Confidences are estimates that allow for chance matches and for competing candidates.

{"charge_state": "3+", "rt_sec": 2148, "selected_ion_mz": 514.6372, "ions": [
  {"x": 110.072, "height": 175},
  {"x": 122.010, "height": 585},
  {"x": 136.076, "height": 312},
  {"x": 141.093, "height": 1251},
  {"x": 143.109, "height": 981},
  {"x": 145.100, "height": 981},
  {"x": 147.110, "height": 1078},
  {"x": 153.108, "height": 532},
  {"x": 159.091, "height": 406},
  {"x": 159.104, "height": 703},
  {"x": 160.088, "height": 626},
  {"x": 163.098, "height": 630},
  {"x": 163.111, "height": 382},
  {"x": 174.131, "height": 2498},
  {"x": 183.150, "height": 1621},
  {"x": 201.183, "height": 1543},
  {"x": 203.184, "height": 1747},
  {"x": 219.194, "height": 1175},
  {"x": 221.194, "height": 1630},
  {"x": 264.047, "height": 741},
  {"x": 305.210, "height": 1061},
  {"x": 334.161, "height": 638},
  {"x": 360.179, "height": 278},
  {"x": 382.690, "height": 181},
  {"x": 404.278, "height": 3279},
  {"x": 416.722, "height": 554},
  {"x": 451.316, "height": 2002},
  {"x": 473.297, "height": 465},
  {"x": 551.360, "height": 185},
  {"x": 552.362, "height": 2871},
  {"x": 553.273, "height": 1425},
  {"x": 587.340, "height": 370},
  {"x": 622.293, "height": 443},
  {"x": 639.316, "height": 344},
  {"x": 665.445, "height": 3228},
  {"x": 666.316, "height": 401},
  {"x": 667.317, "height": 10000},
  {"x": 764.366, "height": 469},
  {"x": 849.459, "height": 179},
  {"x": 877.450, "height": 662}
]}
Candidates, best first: {"[+304.2054]-VC[+45.9877]NPIITK[+304.2054]": "strong"}
Observed mass: 1540.890 Da
Explained peaks: 264.047 -> internal-C[+45.9877]N, 305.210 -> intact tag, 404.278 -> b1, 451.316 -> y1, 552.362 -> y2, 553.273 -> b2, 639.316 -> a3, 665.445 -> y3, 667.317 -> b3, 764.366 -> b4, 849.459 -> a5, 877.450 -> b5

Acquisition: Sample conditions: organism: Mus musculus; strain: C57BL/6; material: circulating small extracellular vesicles from blood; extract: ultracentrifugation-purified small extracellular vesicles, tryptic peptides; diet: control diet and high fat diet samples mixed (iTRAQ). Proteolytic enzyme: trypsin. Instrument | Q Exactive.